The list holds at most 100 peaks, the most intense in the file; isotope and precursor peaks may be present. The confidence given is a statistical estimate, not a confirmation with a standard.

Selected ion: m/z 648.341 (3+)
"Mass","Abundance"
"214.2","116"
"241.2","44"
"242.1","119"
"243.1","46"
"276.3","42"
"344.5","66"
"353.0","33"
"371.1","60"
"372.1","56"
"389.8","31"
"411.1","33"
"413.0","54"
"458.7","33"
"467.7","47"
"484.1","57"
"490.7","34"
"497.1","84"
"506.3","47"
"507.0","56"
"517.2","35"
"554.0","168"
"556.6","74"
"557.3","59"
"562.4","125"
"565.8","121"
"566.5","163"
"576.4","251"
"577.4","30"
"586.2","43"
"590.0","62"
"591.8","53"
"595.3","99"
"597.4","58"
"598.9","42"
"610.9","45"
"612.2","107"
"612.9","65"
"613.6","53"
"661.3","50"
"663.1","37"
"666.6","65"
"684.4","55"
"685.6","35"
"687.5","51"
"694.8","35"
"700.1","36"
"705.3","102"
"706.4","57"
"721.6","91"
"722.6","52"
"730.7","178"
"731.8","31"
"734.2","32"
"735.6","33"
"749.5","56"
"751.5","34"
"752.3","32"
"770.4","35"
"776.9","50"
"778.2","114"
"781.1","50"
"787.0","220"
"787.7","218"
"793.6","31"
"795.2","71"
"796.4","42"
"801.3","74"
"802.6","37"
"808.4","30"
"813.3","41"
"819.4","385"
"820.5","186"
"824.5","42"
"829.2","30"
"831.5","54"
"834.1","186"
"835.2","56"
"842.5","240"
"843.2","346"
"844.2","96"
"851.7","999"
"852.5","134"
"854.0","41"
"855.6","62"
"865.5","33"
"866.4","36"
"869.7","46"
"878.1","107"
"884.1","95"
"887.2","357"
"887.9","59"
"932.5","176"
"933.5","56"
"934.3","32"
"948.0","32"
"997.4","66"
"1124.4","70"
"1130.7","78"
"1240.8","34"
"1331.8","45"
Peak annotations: y2 = 276.3, y4 = 576.4, y5 = 705.3, y6 = 819.4, y7 = 932.5, y8++ = 517.2, y9 = 1130.7, y9++ = 565.8, y11 = 1331.8, y12++ = 730.7, y13++ = 787.0, y14++ = 851.7, y15++ = 887.2, b2 = 242.1, b9++ = 506.3, b12++ = 684.4, y14-H2O++ = 842.5, y15-H2O++ = 878.1, b5-NH3 = 595.3, b10-H2O++ = 554.0, a2 = 214.2, y4 isotope = 577.4, y5 isotope = 706.4, y6 isotope = 820.5, y7 isotope = 933.5
Suggested sequence: (cam)-LAELKSNPTLNEYHTR (confidence 85%)
Mods: carbamidomethylation on the N-terminus; Monoisotopic mass: 1941.9908 Da; Explained intensity: 48%; Bonds covered: 12 of 15; Protein's organism: Mus musculus; Precursor neutral mass: 1942.001 Da; Residues the ladder does not order: S6-N7, Y13-H14, T15-R16

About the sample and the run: The sample was taken from Mus musculus. Recorded for this sample: material: heart ventricle lysate. Enzyme: trypsin. MS instrument: LTQ Orbitrap Discovery | fragmentation: CID. Fragment tolerance: 0.5 m/z.